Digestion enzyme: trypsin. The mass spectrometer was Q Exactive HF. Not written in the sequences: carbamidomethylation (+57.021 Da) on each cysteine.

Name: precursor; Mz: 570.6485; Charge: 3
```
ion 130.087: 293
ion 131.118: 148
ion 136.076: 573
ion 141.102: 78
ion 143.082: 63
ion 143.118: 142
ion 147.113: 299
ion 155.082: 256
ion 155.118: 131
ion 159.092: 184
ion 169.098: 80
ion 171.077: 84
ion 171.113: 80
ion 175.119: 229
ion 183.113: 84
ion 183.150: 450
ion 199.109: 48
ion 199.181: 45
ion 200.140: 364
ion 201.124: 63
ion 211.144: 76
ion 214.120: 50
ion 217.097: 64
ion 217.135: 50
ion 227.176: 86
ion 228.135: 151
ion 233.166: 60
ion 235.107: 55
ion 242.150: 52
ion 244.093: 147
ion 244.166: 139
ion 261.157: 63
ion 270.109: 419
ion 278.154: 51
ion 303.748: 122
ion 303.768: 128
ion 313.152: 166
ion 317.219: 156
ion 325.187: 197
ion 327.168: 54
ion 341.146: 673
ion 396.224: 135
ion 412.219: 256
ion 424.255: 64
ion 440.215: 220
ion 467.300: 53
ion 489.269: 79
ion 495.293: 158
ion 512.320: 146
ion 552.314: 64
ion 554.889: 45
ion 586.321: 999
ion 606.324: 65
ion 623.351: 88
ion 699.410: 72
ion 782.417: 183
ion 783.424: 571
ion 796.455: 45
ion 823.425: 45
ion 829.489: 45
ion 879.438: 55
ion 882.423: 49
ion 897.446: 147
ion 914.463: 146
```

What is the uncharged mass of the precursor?
1708.924 Da, obtained as 3 × (m/z − 1.00728).

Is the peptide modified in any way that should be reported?
No, nothing to report.

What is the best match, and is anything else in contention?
{"APLNVQFSGPLPGDAVK": "99%"}

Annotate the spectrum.
586.321 is y6, 341.146 is internal PGDA, 270.109 is internal PGD, 147.113 is y1, 130.087 is y1-NH3, 440.215 is internal PGDAV, 325.187 is internal PLN, 495.293 is b5, 317.219 is y3, 897.446 is b9-NH3, 244.093 is internal GDA, 396.224 is b4, 623.351 is b6, 169.098 is b2, 489.269 is y5, 141.102 is a2, 699.410 is y7, 606.324 is b6-NH3, 552.314 is internal PLNVQ, 424.255 is internal PLNV, 467.300 is a5, 796.455 is y8

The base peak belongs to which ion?
It is y6 at m/z 586.321: the last 6 residues (PGDAVK), charge 1+.

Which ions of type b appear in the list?
b2, b4, b5 and b6.

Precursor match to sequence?
Taking 570.6455 as the calculated m/z, the error equals +5.2 ppm.